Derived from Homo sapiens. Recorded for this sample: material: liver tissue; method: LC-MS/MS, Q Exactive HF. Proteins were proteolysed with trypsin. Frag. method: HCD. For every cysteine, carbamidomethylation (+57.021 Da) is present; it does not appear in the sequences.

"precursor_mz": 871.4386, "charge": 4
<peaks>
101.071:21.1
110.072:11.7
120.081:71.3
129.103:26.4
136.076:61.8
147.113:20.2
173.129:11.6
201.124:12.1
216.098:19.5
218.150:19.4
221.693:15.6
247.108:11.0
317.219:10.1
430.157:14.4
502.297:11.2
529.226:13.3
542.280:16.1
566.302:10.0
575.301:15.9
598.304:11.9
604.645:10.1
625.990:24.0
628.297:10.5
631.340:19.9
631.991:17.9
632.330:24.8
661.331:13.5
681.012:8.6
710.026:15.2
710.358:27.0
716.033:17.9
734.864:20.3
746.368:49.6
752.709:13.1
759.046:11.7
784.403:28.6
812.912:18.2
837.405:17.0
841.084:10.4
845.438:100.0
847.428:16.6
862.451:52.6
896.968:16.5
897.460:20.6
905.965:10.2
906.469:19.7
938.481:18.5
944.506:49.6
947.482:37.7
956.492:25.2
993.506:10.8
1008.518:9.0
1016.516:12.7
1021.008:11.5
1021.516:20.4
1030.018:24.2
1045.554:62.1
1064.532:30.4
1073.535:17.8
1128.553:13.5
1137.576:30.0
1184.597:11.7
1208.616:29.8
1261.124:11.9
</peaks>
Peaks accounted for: 147.11 = y1 +K | 218.15 = y2 +A | 317.22 = y3 +V | 502.30 = y5 +NA | 631.34 = y6 +E | 746.37 = y7 +D | 845.44 = y8 +V | 944.51 = y9 +V | 1045.55 = y10 +T | 1208.62 = y11 +Y | 837.41 = b7 | 1184.60 = b10 +PIH | 661.33 = b11++ +H | 734.86 = b12++ +F | 784.40 = b13++ +V | 812.91 = b14++ +G | 542.28 = b14+++ | 862.45 = b15++ +V | 575.30 = b15+++ | 905.97 = b16++ +S | 956.49 = b17++ +T | 1030.02 = b18++ +F | 1073.54 = b19++ +S | 716.03 = b19+++ | 1137.58 = b20++ +Q | 129.10 = y1-H2O | 201.12 = y2-NH3 | 896.97 = b16-H2O++ | 897.46 = b16-NH3++ | 947.48 = b17-H2O++ | 1021.01 = b18-H2O++ | 1021.52 = b18-NH3++ | 1064.53 = b19-H2O++ | 1128.55 = b20-H2O++ | 1261.12 = b22-NH3++ | 216.10 = internal-SQ | 430.16 = internal-DENA | 632.33 = internal-PIHHF | 101.07 = immonium Q | 110.07 = immonium H | 120.08 = immonium F | 136.08 = immonium Y | 906.47 = b16++ M+1
Shortlist: {"RFTCSGKPIHHFVGVSTFSQYTVVDENAVAK selected as M+1": 0.90}
PTMs: only the fixed ones
Elemental formula: C156H237N43O46S
Bonds covered: 21 of 30
Protein: Alcohol dehydrogenase 1C (ADH1C, P00326)
Position in protein: 130-160
Organism: Homo sapiens